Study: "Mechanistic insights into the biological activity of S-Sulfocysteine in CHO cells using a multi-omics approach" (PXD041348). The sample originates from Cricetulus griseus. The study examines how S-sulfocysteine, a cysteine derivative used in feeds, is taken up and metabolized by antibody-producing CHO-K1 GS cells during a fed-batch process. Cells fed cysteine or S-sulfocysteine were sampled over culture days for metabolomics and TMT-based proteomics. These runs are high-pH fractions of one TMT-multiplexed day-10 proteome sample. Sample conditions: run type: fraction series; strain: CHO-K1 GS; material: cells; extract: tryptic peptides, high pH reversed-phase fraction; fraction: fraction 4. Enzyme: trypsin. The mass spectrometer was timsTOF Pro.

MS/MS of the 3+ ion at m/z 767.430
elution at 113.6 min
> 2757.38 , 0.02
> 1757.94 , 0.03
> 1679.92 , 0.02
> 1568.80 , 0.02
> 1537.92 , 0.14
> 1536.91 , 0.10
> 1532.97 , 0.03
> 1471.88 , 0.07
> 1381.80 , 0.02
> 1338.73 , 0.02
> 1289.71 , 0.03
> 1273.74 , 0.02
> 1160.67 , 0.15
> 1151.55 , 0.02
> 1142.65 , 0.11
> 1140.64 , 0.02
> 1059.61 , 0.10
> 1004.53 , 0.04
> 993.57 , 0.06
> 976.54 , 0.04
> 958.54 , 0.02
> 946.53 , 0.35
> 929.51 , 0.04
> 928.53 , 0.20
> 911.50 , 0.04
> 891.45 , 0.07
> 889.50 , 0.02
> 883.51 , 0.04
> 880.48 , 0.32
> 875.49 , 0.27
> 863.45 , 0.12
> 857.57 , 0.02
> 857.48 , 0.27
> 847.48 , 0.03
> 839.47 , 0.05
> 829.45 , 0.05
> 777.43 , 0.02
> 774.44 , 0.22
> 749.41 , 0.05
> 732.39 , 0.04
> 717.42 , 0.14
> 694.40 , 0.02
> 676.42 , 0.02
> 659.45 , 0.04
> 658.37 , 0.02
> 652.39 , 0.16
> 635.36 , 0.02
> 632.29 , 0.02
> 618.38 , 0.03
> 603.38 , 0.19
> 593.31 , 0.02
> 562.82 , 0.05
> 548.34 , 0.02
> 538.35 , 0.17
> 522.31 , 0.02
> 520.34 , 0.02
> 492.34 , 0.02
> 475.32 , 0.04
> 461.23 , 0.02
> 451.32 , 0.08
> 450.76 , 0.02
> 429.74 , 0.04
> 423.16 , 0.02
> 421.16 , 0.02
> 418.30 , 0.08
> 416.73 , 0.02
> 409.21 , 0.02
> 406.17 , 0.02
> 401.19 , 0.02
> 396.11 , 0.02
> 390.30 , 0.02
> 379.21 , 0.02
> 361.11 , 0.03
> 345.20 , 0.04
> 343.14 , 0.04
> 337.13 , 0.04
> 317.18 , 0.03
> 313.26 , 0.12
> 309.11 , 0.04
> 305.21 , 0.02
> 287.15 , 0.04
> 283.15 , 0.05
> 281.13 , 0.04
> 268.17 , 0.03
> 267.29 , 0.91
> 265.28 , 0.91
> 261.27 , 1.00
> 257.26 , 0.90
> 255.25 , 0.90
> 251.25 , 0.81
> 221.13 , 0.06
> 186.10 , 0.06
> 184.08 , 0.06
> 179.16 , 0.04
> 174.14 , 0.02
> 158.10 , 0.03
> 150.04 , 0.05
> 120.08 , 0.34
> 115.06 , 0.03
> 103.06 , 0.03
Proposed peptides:
- [TMTpro]-LGQNGTAITFINNNSK[TMTpro] - almost certain, 99%
Elemental formula: C88[13C]14H168N24[15N]4O31
Calculated mass: 2299.2781 Da
Share of listed intensity explained: 30%
Bond coverage: 13 of 15
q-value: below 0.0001
Neutral mass: 2299.268 Da
Order not shown by the fragments: F10-I11
Assignments: 451.32 y1, 538.35 y2, 652.39 y3, 880.48 y5, 1140.64 y7, 418.30 b1, 475.32 b2, 603.38 b3, 717.42 b4, 774.44 b5, 875.49 b6, 946.53 b7, 1059.61 b8, 1160.67 b9, 520.34 y2-H2O, 635.36 y3-NH3, 749.41 y4-NH3, 863.45 y5-NH3, 976.54 y6-NH3, 1679.92 y13-H2O, 857.48 b6-H2O, 1142.65 b9-H2O, 1289.71 b10-H2O, 390.30 a1, 343.14 internal NNN, 120.08 immonium F, 305.21 cleaved tag